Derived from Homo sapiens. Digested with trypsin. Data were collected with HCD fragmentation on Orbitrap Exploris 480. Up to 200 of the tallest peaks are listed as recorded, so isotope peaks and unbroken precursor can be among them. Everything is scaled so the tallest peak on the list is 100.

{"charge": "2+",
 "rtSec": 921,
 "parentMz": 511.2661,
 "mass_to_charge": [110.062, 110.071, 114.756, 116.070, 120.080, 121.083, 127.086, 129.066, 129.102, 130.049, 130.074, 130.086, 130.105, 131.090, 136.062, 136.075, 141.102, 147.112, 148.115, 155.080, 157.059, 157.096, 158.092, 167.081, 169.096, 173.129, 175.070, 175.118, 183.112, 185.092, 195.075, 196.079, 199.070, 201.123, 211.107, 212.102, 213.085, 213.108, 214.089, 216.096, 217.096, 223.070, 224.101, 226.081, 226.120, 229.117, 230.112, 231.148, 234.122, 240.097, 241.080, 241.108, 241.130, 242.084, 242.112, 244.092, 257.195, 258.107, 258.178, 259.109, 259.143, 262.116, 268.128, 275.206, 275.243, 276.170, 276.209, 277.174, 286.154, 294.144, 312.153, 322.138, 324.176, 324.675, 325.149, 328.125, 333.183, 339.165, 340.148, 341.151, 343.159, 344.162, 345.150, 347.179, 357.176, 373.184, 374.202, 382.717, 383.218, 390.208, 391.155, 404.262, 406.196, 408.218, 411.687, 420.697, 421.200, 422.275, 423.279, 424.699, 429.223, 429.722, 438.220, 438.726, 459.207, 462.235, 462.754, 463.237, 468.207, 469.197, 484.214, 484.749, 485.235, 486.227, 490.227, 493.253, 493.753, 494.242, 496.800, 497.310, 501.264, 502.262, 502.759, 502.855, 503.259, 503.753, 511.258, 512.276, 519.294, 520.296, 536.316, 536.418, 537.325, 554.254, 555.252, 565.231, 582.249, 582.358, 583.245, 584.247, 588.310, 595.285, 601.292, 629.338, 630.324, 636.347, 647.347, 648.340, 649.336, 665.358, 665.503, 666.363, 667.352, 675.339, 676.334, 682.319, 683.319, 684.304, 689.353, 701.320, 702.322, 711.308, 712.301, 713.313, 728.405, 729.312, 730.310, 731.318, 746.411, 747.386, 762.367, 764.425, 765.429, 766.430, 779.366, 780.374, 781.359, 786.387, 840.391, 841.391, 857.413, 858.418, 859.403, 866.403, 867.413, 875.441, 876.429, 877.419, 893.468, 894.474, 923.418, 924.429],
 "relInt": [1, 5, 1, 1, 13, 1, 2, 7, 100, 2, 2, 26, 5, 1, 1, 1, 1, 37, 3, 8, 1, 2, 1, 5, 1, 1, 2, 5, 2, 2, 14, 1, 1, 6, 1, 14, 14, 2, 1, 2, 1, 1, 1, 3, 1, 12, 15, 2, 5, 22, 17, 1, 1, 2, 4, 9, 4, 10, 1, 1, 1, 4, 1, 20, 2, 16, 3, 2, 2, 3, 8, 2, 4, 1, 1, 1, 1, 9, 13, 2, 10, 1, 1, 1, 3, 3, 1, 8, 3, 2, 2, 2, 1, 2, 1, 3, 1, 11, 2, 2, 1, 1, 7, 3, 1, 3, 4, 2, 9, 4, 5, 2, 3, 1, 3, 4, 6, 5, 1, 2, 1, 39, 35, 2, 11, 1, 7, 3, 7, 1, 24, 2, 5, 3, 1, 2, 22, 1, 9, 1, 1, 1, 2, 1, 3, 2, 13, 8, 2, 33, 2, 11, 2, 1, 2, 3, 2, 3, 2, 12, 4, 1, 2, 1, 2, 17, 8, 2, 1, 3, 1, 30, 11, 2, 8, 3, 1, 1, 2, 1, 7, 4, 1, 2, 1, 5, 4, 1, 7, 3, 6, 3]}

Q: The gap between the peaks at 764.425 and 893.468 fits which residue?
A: Spacing 129.043 -> glutamate (E), residue mass 129.043.

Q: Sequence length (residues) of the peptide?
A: Residues: 8.

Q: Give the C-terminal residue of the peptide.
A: Lysine, i.e. K.

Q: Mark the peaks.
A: 120.080 = Imm-F; 121.083 = Imm-F isotope; 129.102 = y1-H2O; 130.086 = y1-NH3; 131.090 = y1-NH3 isotope; 147.112 = y1; 148.115 = y1 isotope; 201.123 = internal EV-CO; 211.107 = internal EV-H2O; 216.096 = internal EN-CO; 226.081 = internal EN-H2O; 229.117 = internal EV; 230.112 = a2; 234.122 = internal NF-CO; 240.097 = b2-H2O; 241.080 = b2-NH3; 242.084 = b2-NH3 isotope; 244.092 = internal EN; 257.195 = y2-H2O; 258.107 = b2; 258.178 = y2-NH3; 259.109 = b2 isotope; 262.116 = internal NF; 275.206 = y2; 276.170 = internal FK; 276.209 = y2 isotope; 277.174 = internal FK isotope; 324.176 = y5-H2O++; 324.675 = y5-H2O++ isotope; 325.149 = internal VEN-H2O; 333.183 = y5++; 339.165 = b3-H2O; 340.148 = b3-NH3; 341.151 = b3-NH3 isotope; 343.159 = internal VEN; 344.162 = internal VEN isotope; 357.176 = b3; 374.202 = y6-NH3++; 382.717 = y6++; 383.218 = y6++ isotope; 404.262 = y3-H2O; 422.275 = y3; 423.279 = y3 isotope; 468.207 = b4-H2O; 490.227 = internal VENF; 502.262 = parent-H2O++; 502.759 = parent-H2O++ isotope; 503.259 = parent-H2O++ 2nd isotope; 519.294 = y4-NH3; 520.296 = y4-NH3 isotope; 536.316 = y4; 537.325 = y4 isotope; 582.249 = b5-H2O; 647.347 = y5-H2O; 665.358 = y5; 666.363 = y5 isotope; 729.312 = b6-H2O; 730.310 = b6-H2O isotope; 731.318 = b6-H2O 2nd isotope; 746.411 = y6-H2O; 764.425 = y6; 765.429 = y6 isotope; 766.430 = y6 2nd isotope; 857.413 = b7-H2O; 858.418 = b7-H2O isotope; 893.468 = y7; 894.474 = y7 isotope

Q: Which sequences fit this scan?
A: QEVENFKK - 99%

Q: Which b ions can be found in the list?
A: b2 and b3.

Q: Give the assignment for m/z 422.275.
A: At m/z 422.275 the ion is y3, which denotes the last 3 residues (FKK), charge 1+.